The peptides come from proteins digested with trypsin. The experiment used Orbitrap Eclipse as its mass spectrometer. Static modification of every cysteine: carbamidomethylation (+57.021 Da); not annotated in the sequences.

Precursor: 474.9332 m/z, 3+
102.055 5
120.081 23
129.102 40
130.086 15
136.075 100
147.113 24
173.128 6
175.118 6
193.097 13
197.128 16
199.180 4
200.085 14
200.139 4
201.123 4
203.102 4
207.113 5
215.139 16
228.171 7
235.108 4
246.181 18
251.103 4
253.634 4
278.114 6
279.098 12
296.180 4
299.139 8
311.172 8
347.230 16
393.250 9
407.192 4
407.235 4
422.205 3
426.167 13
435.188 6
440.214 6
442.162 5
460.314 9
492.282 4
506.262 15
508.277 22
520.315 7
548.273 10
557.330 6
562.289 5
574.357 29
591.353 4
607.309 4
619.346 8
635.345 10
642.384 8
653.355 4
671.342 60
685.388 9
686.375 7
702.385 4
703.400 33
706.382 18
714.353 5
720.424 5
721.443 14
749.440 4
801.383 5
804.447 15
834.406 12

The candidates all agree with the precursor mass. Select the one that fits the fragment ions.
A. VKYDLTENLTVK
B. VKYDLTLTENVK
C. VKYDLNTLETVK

A = VKYDLTENLTVK. b and y ions with a match: 11 for A, 8 for B and 8 for C.

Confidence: high, 99%
Peaks accounted for:
y1 147.113
y2 246.181
y3 347.230
y4 460.314
y5 574.357
y6 703.400
y7 804.447
b2 228.171
b4 506.262
b4++ 253.634
b5 619.346
y1-H2O 129.102
y1-NH3 130.086
y5-NH3 557.330
y6-H2O 685.388
y6-NH3 686.375
y11-H2O++ 653.355
b6-H2O 702.385
a5 591.353
internal TV-CO 173.128
internal LT-H2O 197.128
internal TV 201.123
internal LT 215.139
internal YD-CO 251.103
internal YD 279.098
internal KYD 407.192
imm. E 102.055
imm. Y 136.075